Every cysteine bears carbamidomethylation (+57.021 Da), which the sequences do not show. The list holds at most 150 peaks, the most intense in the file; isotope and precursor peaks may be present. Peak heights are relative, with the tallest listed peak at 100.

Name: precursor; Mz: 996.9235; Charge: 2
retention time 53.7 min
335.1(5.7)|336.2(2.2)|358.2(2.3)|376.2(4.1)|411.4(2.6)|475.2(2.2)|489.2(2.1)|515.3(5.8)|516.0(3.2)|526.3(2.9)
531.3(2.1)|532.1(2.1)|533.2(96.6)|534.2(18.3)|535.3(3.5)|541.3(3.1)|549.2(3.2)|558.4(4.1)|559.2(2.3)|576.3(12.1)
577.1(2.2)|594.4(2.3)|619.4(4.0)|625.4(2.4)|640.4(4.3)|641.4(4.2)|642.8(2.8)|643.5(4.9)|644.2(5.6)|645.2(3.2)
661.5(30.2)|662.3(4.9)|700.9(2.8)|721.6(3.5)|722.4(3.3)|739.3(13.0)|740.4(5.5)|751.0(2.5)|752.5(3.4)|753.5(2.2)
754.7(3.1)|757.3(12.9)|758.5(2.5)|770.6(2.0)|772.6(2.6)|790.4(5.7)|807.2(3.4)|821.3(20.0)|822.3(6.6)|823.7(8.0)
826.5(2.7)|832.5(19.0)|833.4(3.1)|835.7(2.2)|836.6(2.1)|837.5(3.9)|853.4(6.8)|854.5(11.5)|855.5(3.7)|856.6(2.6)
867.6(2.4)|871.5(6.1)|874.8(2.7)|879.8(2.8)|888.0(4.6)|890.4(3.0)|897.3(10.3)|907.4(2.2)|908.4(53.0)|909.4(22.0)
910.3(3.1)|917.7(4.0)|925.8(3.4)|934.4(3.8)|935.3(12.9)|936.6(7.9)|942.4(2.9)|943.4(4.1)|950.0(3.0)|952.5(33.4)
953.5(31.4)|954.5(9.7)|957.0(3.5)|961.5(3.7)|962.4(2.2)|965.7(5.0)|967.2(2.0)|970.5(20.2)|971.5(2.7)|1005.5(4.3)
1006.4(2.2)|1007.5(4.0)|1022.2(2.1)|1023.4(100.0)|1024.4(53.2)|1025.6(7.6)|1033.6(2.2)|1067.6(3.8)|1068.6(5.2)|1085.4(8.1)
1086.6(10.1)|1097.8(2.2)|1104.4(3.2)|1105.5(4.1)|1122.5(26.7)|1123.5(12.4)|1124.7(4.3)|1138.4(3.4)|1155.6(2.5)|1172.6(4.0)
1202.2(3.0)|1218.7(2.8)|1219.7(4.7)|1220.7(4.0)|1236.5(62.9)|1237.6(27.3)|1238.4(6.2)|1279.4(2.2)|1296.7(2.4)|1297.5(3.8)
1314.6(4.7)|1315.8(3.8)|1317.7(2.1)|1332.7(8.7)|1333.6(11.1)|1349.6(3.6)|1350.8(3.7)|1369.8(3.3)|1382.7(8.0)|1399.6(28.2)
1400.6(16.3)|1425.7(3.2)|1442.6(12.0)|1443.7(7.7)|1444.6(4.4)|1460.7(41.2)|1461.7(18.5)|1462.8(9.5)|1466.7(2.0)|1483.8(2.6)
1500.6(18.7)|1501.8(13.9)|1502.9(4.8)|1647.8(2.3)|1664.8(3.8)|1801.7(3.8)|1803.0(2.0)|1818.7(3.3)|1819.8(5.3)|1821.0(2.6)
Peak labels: 533.2 = y4, 661.5 = y5, 821.3 = y6, 908.4 = y7, 1023.4 = y8, 1122.5 = y9, 1236.5 = y10, 1399.6 = y11, 1500.6 = y12, 832.5 = y13^2, 897.3 = y14^2, 594.4 = b5, 757.3 = b6, 871.5 = b7, 970.5 = b8, 1085.4 = b9, 1172.6 = b10, 1332.7 = b11, 1460.7 = b12, 1818.7 = b15, 515.3 = y4-H2O, 890.4 = y7-H2O, 1005.5 = y8-H2O, 1104.4 = y9-H2O, 475.2 = b4-H2O, 576.3 = b5-H2O, 739.3 = b6-H2O, 853.4 = b7-H2O, 854.5 = b7-NH3, 952.5 = b8-H2O, 1068.6 = b9-NH3, 1155.6 = b10-NH3, 1314.6 = b11-H2O, 1442.6 = b12-H2O, 1801.7 = b15-NH3, 942.4 = a8, 534.2 = y4+i, 577.1 = b5-H2O+i, 662.3 = y5+i, 740.4 = b6-H2O+i, 822.3 = y6+i, 855.5 = b7-NH3+i, 909.4 = y7+i, 971.5 = b8+i, 1024.4 = y8+i, 1123.5 = y9+i, 1237.6 = y10+i, 1315.8 = b11-H2O+i, 1400.6 = y11+i, 1443.7 = b12-H2O+i, 1461.7 = b12+i, 1501.8 = y12+i
Best candidate: SLEYTYNVDSCQPTCR - confident
Precursor mass error: -1.4 ppm; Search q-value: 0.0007; From protein: VWFD domain-containing protein (MUC5ACL, A0A8V0ZTK4); Position in protein: 658-673; Protein's organism: Gallus gallus; Order taken from the database: S1-L2, P13-C15

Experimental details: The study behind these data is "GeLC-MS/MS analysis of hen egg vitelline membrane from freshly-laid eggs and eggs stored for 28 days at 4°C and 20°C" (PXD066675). The material is from Gallus gallus. Sample details: strain: Lohmann Tradition laying hens; material: egg vitelline membrane; time: 28 days storage; treatment: storage at 20 °C. Proteolysis: trypsin. The data come from LTQ Orbitrap Velos. Low-resolution MS/MS; allow 0.5 m/z on fragment masses.